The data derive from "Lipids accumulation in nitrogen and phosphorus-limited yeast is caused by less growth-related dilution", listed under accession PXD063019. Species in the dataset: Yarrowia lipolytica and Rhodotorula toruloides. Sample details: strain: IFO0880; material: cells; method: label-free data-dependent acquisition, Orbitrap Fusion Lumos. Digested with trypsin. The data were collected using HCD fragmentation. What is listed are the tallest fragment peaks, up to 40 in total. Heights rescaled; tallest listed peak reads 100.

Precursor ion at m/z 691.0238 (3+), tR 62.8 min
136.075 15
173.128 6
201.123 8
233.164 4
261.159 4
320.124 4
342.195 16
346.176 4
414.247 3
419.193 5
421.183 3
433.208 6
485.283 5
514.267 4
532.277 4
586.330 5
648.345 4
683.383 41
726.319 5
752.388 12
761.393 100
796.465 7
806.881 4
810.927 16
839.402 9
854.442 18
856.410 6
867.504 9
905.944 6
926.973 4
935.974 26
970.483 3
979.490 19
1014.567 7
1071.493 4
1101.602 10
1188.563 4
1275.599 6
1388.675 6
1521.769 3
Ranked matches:
#1 LSYSVPEGHSFALPTAAAPR (prob. 99%)
Modifications: none
Molecular formula: C94H143N25O28
Precursor mass error: -1.9 ppm
Intensity explained: 87%
Residues whose order the peaks leave open: P6-E7, G8-H9, A17-R20
Fragment matches:
  414.247 y4
  485.283 y5
  586.330 y6
  683.383 y7
  342.195 y7^2
  796.465 y8
  867.504 y9
  1014.567 y10
  1101.602 y11
  648.345 y13^2
  1521.769 y15
  761.393 y15^2
  810.927 y16^2
  854.442 y17^2
  935.974 y18^2
  979.490 y19^2
  201.123 b2
  1275.599 b12
  1388.675 b13
  752.388 y15-H2O^2
  926.973 y18-H2O^2
  970.483 y19-H2O^2
  346.176 b3-H2O
  433.208 b4-H2O
  532.277 b5-H2O
  173.128 a2
  421.183 internal PEGH
  136.075 immonium Y